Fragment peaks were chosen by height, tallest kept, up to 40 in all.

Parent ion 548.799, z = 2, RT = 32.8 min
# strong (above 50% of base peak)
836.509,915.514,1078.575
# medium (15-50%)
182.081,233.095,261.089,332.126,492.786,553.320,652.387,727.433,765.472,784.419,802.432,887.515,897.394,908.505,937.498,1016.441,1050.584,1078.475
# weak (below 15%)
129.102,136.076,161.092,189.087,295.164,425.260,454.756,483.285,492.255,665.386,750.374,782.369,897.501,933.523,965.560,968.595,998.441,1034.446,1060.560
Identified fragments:
425.260 y3
553.320 y4
652.387 y5
765.472 y6
836.509 y7
261.089 b2
332.126 b3
233.095 a2
Peptide call: MEALVQRHL 99%
Modifications: none | Elemental formula: C47H81N15O13S | Intensity explained: 34% | Cleavages seen: 5 of 8 | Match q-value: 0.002 | Source protein: FH1/FH2 domain-containing protein 1 (FHOD1, Q9Y613) | Position in protein: 306-314 | Precursor neutral mass: 1095.583 Da | Order not fixed by the main ion series: M1-E2, R7-L9

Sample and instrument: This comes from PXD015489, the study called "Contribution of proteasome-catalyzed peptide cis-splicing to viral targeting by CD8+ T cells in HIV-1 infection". The material is from Homo sapiens. Sample conditions: strain: C8166; material: T cell line cells; treatment: HIV-1 IIIB infection; extract: HLA class I-bound peptides (W6/32 immunoprecipitation). There was no protease digestion in this experiment. The mass spectrometer used for acquisition was Orbitrap Fusion Lumos.